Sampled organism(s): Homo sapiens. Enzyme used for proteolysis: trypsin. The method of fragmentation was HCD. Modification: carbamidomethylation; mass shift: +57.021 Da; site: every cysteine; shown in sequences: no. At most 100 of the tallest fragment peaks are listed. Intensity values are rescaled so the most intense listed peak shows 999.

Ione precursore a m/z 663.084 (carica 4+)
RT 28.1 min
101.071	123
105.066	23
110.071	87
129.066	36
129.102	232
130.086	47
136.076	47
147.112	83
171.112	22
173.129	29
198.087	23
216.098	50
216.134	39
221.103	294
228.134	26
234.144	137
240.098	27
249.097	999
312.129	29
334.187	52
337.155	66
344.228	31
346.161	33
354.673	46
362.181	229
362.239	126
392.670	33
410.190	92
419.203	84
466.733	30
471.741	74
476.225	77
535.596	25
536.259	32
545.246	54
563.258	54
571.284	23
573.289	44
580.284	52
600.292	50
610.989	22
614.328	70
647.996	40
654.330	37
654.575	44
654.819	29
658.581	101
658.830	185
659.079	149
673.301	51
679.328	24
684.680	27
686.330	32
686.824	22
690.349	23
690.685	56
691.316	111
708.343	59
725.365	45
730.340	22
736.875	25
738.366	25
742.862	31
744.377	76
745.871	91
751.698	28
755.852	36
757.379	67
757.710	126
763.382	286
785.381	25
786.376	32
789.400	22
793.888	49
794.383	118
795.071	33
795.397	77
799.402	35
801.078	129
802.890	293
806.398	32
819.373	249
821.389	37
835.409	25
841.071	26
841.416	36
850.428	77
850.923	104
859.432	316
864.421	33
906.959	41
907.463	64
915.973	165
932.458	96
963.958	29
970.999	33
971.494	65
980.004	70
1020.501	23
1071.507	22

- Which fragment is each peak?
  147.112: y1
234.144: y2
362.239: y3
614.328: y5
471.741: y8^2
1071.507: y9
536.259: y9^2
600.292: y10^2
745.871: y12^2
802.890: y13^2
535.596: y13^3
859.432: y14^2
573.289: y14^3
915.973: y15^2
610.989: y15^3
980.004: y16^2
725.365: y18^3
744.377: y19^3
763.382: y20^3
801.078: y21^3
249.097: b2
362.181: b3
419.203: b4
476.225: b5
563.258: b6
691.316: b7
346.161: b7^2
819.373: b8
410.190: b8^2
932.458: b9
466.733: b9^2
679.328: b18^3
129.102: y1-H2O
130.086: y1-NH3
216.134: y2-H2O
344.228: y3-H2O
793.888: y13-H2O^2
794.383: y13-NH3^2
850.428: y14-H2O^2
850.923: y14-NH3^2
907.463: y15-NH3^2
970.999: y16-H2O^2
971.494: y16-NH3^2
545.246: b6-H2O
673.301: b7-H2O
337.155: b7-H2O^2
571.284: b11-H2O^2
221.103: a2
334.187: a3
658.581: p-H2O^4
658.830: p-NH3^4
171.112: int LG
198.087: int SQ-H2O
216.098: int SQ
228.134: int LN
101.071: imm Q
110.071: imm H
136.076: imm Y
659.079: p-NH3^4+i

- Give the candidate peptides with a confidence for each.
    (pyro)-QHLGGSQQLLNYKQEGRDHDKSK [99%]